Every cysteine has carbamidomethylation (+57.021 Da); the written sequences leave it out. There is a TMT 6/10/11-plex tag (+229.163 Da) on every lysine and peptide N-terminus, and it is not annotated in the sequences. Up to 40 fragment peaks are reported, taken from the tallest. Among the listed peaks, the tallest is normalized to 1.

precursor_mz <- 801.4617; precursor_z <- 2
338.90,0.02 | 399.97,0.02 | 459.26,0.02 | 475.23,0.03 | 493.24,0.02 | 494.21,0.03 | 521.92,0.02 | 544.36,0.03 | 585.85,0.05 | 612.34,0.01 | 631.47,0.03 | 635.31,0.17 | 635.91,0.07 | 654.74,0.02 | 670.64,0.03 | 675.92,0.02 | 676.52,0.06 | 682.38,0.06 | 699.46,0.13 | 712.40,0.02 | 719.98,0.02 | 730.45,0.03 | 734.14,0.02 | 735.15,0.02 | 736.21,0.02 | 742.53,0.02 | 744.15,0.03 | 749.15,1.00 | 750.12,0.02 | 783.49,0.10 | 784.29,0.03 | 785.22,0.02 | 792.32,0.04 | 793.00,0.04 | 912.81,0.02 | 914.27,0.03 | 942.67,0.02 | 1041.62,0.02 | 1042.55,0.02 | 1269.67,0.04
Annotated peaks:
* 670.64 = b4
* 783.49 = b5 +L
* 1041.62 = b7 +EE
* 1269.67 = b9 +EV
* 544.36 = y5-NH3
* 914.27 = y8-H2O
* 784.29 = b5 isotope
Peptide: IITILEEEVQVS
Estimated confidence: 0.90
Modified residues: only the fixed ones; Chemical formula: C69[13C]4H125N14[15N]O24; Mass error: -2.4 ppm; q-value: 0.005; Protein: Alpha-2-macroglobulin (A2M, Q7SIH1); Precursor neutral mass: 1600.909 Da; Peptide ends: one end was not made by the enzyme; Order not fixed by the main ion series: I1-I4, E8-V9, Q10-S12

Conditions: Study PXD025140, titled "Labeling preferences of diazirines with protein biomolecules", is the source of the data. Sample from Homo sapiens. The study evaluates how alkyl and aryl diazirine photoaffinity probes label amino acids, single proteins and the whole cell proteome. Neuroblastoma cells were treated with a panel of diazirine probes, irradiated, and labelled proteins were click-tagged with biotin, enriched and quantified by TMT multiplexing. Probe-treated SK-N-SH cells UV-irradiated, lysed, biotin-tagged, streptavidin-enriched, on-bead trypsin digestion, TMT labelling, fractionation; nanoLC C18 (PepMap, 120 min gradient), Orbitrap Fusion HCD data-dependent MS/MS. Proteolysis was carried out with trypsin. The fragmentation method was CID, and the measurements were made on Orbitrap Fusion. MS2 resolution: low (0.5 m/z tolerance).